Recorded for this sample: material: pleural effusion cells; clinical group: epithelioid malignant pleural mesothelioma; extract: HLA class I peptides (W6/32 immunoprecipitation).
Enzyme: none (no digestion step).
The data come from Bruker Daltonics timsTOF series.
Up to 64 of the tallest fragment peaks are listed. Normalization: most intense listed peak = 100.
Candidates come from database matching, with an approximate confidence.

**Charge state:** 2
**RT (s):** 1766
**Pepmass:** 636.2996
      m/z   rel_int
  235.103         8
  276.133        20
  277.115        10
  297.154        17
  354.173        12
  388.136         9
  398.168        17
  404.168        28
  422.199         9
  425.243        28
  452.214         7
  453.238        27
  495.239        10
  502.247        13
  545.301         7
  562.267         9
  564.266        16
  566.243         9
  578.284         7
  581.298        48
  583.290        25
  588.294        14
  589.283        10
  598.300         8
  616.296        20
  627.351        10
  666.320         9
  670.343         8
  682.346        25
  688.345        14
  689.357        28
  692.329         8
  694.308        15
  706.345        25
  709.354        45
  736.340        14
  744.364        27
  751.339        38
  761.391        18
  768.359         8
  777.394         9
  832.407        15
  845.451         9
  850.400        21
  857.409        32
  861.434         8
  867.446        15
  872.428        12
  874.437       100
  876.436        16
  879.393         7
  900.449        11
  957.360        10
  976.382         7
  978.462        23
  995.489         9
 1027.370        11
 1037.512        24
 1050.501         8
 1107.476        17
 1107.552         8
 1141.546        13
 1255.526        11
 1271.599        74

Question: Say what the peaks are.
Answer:
y3 +QQF: 422.199
y5 +GV: 578.284
y6 +Q: 706.345
y7 +A: 777.394
y8 +P: 874.437
y9 +Y: 1037.512
b2 +AY: 235.103
b3 +Y: 398.168
b4 +P: 495.239
b5 +A: 566.243
b6 +Q: 694.308
b7 +G: 751.339
b8 +V: 850.400
b9 +Q: 978.462
y2-18: 276.133
y2-17: 277.115
y8-17: 857.409
b8-18: 832.407
a6: 666.320
precursor: 1271.599
int. PAQ: 297.154
int. PAQG: 354.173
int. PAQGV: 453.238
int. PAQGVQ: 581.298

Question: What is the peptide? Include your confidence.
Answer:
#1 AYYPAQGVQQF 99%

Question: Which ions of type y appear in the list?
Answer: y3, y5, y6, y7, y8 and y9.